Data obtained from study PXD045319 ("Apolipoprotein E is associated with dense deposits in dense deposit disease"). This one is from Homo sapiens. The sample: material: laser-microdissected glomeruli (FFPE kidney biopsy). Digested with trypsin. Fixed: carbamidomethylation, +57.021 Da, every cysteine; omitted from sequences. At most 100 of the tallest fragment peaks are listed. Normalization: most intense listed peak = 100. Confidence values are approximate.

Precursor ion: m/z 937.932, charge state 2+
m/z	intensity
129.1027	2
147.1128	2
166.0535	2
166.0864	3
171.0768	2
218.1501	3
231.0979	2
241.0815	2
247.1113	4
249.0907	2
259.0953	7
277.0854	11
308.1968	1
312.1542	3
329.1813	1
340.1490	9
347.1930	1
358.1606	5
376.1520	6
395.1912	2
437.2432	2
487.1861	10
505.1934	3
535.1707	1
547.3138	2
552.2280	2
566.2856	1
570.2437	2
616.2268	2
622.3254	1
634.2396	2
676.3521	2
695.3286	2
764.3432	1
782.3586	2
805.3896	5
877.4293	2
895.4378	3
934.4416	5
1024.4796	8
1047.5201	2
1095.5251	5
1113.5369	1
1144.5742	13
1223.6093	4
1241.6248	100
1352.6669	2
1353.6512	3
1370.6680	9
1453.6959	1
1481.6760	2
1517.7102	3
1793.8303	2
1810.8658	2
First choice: EEVM(+15.99)EPPLEEESLEAK 99%
Elemental formula: C79H127N17O33S | Monoisotopic mass: 1873.8503 Da | Explained intensity: 84% | Cleavages seen: 13 of 15 | Protein's organism: Homo sapiens | Measured neutral mass: 1873.849 Da | Order taken from the database: S12-L13
Peak labels:
129.10,y1-18
147.11,y1
218.15,y2
231.10,a2
241.08,b2-18
247.11,VM(+15.99) internal
249.09,M(+15.99)E-28 internal
259.10,b2
277.09,M(+15.99)E internal
308.20,PPL internal
329.18,y3-18
340.15,b3-18
347.19,y3
358.16,b3
376.15,EVM(+15.99) internal
437.24,EPPL internal
487.19,b4-18
505.19,b4
547.31,y5
566.29,PPLEE internal
570.24,b5-64
616.23,b5-18
634.24,b5
676.35,y6
695.33,PPLEEE internal
764.34,b7-64
805.39,y7
877.43,b8-64
934.44,y8
1047.52,y9
1144.57,y10
1223.61,y11-18
1241.62,y11
1352.67,y12-18
1353.65,y12-17
1370.67,y12
1517.71,y13